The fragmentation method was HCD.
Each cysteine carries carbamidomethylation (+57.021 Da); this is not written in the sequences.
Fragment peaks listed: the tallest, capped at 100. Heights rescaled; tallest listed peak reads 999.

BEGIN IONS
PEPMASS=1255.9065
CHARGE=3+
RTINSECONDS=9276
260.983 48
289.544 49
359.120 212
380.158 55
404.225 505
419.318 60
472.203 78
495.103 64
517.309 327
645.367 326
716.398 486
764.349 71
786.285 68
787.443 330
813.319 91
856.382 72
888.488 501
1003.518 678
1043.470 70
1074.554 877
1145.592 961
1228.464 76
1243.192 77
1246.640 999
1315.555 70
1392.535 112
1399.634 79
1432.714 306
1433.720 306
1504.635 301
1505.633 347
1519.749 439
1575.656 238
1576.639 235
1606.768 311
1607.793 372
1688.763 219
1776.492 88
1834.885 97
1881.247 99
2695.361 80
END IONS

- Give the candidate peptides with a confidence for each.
  GYDQDAYDGKDYIALNEDLSSWTAADTAAQITQR [99%]

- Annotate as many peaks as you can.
  359.12 -> DQD internal | 404.23 -> y3 | 472.20 -> LNED internal | 517.31 -> y4 | 645.37 -> y5 | 716.40 -> y6 | 787.44 -> y7 | 888.49 -> y8 | 1003.52 -> y9 | 1074.55 -> y10 | 1145.59 -> y11 | 1228.46 -> b11 | 1246.64 -> y12 | 1432.71 -> y13 | 1433.72 -> y13 isotope | 1504.64 -> b13 | 1505.63 -> b13 isotope | 1519.75 -> y14 | 1575.66 -> b14 | 1606.77 -> y15 | 1834.89 -> y17

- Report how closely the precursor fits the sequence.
  The m/z should be 1255.9099 in theory, so the error is -2.7 ppm.